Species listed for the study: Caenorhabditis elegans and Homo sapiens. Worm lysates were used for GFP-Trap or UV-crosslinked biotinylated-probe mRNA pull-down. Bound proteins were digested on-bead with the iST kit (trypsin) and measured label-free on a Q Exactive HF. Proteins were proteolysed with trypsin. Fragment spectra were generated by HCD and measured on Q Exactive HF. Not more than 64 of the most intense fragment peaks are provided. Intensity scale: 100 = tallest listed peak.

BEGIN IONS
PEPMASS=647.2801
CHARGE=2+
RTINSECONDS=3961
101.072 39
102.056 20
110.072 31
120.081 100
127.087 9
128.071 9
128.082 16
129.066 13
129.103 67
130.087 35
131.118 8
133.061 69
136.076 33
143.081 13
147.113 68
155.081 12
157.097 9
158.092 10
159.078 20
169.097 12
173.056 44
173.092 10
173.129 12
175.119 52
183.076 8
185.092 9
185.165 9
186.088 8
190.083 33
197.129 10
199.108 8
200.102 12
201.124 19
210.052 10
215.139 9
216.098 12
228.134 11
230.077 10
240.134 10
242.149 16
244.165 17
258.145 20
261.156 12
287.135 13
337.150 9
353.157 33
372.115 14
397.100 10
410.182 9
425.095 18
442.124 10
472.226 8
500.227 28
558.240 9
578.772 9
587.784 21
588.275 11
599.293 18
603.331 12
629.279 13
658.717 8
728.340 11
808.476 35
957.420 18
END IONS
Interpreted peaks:
102.056: immonium E
110.072: immonium H
120.081: immonium F
133.061: y1
173.056: y2-NH3
190.083: y2
216.098: b2
230.077: GGD internal
337.150: y3
353.157: b3
500.227: b4
599.293: b5
728.340: b6
Proposed peptides:
* TNHFVEGGDFGN: very strong, 99%
Mods: none | Chemical formula: C56H76N16O20 | Calculated monoisotopic mass: 1292.5422 Da | Precursor error: +2.7 ppm | Backbone bonds with an ion: 8 of 11 | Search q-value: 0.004 | Species: Caenorhabditis elegans | Cleavage: one end was not made by the enzyme